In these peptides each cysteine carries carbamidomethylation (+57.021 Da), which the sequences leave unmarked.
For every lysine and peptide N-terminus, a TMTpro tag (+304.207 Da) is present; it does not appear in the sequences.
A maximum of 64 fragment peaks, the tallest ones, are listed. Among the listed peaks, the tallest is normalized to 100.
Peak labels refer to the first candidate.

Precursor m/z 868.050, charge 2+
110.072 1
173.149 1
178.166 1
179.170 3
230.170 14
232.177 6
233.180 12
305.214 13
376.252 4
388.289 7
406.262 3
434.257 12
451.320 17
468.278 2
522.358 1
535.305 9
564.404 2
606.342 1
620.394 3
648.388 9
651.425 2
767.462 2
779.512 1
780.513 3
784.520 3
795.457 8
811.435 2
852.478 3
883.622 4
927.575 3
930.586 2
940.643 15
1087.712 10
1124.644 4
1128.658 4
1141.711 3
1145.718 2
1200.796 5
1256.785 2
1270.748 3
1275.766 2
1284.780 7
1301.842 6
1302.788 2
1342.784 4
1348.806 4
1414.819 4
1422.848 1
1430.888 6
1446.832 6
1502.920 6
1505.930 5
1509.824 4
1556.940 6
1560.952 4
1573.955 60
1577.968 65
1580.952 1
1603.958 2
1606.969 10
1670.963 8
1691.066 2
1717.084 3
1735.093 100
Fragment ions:
| m/z | ion |
|---|---|
| 1735.09 | p+ |
| 451.32 | y1+ |
| 940.64 | y3+ |
| 305.21 | whole tag |
| 434.26 | b1+ |
| 1087.71 | y4+ |
| 648.39 | b3+ |
| 535.31 | b2+ |
| 795.46 | b4+ |
| 1284.78 | b6+ |
| 1301.84 | y6+ |
| 1200.80 | y5+ |
| 883.62 | y2+ |
| 406.26 | a1+ |
| 620.39 | a3+ |
| 852.48 | b5+ |
| 767.46 | a4+ |
| 651.43 | y6++ |
| 1256.79 | a6+ |
Rank 1: ETLFGKK (0.99)
Theoretical neutral mass: 1734.0861 Da; Explained intensity: 44%; Bonds covered: 6 of 6; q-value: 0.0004; Source protein: Four and a half LIM domains protein 2 (FHL2, A0A9F2R1F9); Residues: 12-18; Organism: Python bivittatus

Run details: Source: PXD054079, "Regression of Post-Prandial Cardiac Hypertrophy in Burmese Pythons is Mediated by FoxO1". Organism of origin: Python bivittatus. The sample: material: heart ventricle tissue; mixed: pooled feeding timepoints (TMT multiplex). Enzymatic digestion was performed using trypsin. Instrument used: Q Exactive HF-X. Fragment m/z values are singly charged equivalents where a charge could be assigned, and as recorded otherwise.